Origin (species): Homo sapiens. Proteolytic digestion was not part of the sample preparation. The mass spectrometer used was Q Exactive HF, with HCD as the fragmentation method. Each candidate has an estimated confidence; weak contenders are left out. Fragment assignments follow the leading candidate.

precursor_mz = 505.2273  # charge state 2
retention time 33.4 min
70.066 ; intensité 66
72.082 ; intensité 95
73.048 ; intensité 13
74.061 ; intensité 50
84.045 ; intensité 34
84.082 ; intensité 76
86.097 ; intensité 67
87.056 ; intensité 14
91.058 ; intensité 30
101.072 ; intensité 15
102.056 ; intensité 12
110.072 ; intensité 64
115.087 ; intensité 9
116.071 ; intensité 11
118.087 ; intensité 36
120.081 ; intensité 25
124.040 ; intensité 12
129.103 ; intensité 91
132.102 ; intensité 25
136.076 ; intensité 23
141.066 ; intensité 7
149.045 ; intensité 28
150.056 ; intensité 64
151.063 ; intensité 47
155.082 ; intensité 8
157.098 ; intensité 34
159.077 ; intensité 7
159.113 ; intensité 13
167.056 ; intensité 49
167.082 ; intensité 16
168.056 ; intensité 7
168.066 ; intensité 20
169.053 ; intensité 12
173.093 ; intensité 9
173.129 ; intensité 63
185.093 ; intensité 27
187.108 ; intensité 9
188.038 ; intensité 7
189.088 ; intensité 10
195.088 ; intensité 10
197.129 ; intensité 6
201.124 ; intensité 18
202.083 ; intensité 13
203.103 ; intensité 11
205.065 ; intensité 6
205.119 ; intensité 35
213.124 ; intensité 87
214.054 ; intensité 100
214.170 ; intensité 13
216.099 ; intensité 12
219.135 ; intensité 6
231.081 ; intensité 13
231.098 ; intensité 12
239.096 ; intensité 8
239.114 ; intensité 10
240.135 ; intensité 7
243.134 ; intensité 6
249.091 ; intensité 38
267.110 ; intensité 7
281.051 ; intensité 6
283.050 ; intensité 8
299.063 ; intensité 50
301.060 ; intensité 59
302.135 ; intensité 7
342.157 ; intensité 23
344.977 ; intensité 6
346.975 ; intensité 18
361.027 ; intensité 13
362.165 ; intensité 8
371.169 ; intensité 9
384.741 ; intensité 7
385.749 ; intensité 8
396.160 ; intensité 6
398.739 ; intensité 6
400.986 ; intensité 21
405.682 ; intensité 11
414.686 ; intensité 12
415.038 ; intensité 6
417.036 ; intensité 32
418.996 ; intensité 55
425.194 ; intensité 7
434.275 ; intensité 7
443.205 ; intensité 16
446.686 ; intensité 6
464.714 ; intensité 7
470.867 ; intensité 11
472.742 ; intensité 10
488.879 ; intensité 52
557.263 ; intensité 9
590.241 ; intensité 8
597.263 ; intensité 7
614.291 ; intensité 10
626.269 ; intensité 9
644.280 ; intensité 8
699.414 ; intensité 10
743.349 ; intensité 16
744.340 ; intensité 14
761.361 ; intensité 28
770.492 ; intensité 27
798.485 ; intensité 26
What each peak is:
y1 +V: 118.087
y2 +S: 205.119
y6: 614.291
y7 +F: 761.361
b2 +TM(ox): 249.091
b3 +F: 396.160
b5 +GH: 590.241
b8^2 +TNS: 446.686
y2-18: 187.108
y3-17: 302.135
y6-17: 597.263
y7-18: 743.349
y7-17: 744.340
b2-64: 185.093
b2-18: 231.081
a1: 74.061
internal FGH: 342.157
internal FGHT: 443.205
imm(V): 72.082
imm(N): 87.056
imm(H): 110.072
imm(F): 120.081
Candidate sequences: {"TM(ox)FGHTNSV": 0.99}
PTMs: oxidation on M2
Chemical formula: C42H64N12O15S
Mass error: +6.5 ppm
Matched intensity: 24%
Cleavages seen: 5 of 8
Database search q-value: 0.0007
Species: Homo sapiens
Measured neutral mass: 1008.440 Da
Stretches of unproven order: T1-M2, G4-H5, T6-N7